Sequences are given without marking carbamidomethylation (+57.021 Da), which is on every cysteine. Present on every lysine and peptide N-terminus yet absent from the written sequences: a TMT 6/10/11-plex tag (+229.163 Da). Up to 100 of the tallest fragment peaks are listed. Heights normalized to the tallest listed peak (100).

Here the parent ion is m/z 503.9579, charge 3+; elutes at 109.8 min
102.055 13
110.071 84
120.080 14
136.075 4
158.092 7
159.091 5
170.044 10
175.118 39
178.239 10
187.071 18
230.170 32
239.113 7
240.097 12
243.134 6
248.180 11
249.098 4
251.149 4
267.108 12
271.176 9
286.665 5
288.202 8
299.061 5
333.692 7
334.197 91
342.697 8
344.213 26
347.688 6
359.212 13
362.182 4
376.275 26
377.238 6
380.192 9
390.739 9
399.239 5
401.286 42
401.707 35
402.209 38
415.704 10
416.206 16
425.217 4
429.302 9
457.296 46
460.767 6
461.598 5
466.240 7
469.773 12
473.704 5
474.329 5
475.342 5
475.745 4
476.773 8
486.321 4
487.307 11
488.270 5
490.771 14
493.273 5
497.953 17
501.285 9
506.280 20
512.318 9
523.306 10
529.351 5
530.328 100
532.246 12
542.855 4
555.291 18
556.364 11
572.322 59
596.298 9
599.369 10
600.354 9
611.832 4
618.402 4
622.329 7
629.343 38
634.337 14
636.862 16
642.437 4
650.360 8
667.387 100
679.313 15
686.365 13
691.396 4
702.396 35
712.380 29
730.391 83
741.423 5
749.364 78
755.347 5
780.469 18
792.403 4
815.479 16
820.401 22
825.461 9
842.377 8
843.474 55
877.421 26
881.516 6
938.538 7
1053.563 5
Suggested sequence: NLN[Deamidated]GTLHELLR (prob. 99%)
PTMs: deamidation on N3; Chemical formula: C63[13C]4H113N18[15N]O20; Precursor mass error: +0.3 ppm; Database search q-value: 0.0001; Source protein: Delta-1-pyrroline-5-carboxylate synthase (ALDH18A1, A0ABI7WVH9); Location: 204-214; Measured neutral mass: 1508.852 Da; Order not fixed by the main ion series: none
Explained peaks: 102.055 is E immonium | 110.071 is H immonium | 158.092 is y(1)-NH3+ | 175.118 is y(1)+ | 230.170 is cleaved tag | 239.113 is internal HE-CO | 243.134 is internal EL | 249.098 is internal HE-H2O | 251.149 is internal LH | 267.108 is internal HE | 271.176 is y(2)-NH3+ | 288.202 is y(2)+ | 334.197 is y(5)++ | 344.213 is b(1)+ | 362.182 is internal LHE-H2O | 380.192 is internal LHE | 390.739 is y(6)++ | 401.286 is y(3)+ | 429.302 is a(2)+ | 457.296 is b(2)+ | 460.767 is y(8)-H2O++ | 469.773 is y(8)++ | 490.771 is b(7)++ | 493.273 is internal LHEL | 497.953 is precursor-H2O+++ | 512.318 is y(4)-H2O+ | 530.328 is y(4)+ | 555.291 is b(8)++ | 572.322 is b(3)+ | 611.832 is b(9)++ | 629.343 is b(4)+ | 650.360 is y(5)-NH3+ | 667.387 is y(5)+ | 702.396 is a(5)+ | 712.380 is b(5)-H2O+ | 730.391 is b(5)+ | 780.469 is y(6)+ | 815.479 is a(6)+ | 825.461 is b(6)-H2O+ | 843.474 is b(6)+ | 881.516 is y(7)+ | 938.538 is y(8)+ | 1053.563 is y(9)+

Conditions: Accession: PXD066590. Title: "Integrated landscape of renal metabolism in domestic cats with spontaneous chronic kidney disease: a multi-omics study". The sample was taken from Felis catus. Sample details: material: kidney cortex. Proteolytic enzyme: trypsin. MS used: Orbitrap Fusion Lumos.